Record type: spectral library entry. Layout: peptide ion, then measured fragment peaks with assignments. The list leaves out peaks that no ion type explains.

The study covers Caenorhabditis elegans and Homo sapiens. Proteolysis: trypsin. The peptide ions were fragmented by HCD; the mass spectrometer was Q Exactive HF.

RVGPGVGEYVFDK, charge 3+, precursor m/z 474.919
102.055 208 imm. E
120.081 999 b2-17^2
129.103 188 y1-18
130.087 154 y1-17
136.076 442 imm. Y
147.113 263 y1
159.077 160 internal GE-28
187.072 185 internal GE
262.139 247 y2
313.198 133 b3
350.136 151 internal GEY
409.208 352 y3
439.278 146 a5
467.273 815 b5
508.277 165 y4
671.341 161 y5
857.402 113 y7
ID confidence: 99%

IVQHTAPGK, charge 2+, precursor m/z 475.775
70.066 170 imm. P
72.082 406 imm. V
74.061 76 imm. T
84.045 142 imm. Q-17
84.081 401 imm. K-17
86.097 999 imm. L/I
101.072 204 imm. Q
110.072 237 imm. H
129.103 618 y1-18
130.087 308 y1-17
147.113 764 y1
173.093 91 internal TA
185.165 494 a2
186.124 79 y2-18
187.108 210 y2-17
204.134 236 y2
213.160 139 b2
228.134 74 y5-18^2
301.187 369 y3
360.693 122 y7-18^2
361.187 137 y7-17^2
372.225 108 y4
419.234 87 y8^2
473.273 83 y5
610.332 119 y6
ID confidence: 99%

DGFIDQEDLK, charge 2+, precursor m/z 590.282
84.045 75 imm. E-18
84.081 115 imm. K-17
86.097 565 imm. L/I
88.040 57 a1
102.056 163 imm. E
120.081 999 imm. F
129.102 152 y1-18
130.086 98 y1-17
147.113 198 y1
173.057 52 b2
244.093 72 internal DQ
260.197 114 y2
320.124 140 b3
488.163 56 internal DQED
632.327 71 y5
747.354 245 y6
860.440 150 y7
ID confidence: 99%

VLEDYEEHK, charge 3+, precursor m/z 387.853
84.045 160 imm. E-18
84.081 329 imm. K-17
86.097 999 imm. L/I
102.055 199 imm. E
110.072 361 imm. H
129.102 471 y1-18
130.086 304 y1-17
136.076 377 imm. Y
147.113 651 y1
185.165 302 a2
213.160 112 b2
266.162 83 y2-18
284.172 145 y2
820.348 87 y6
ID confidence: 99%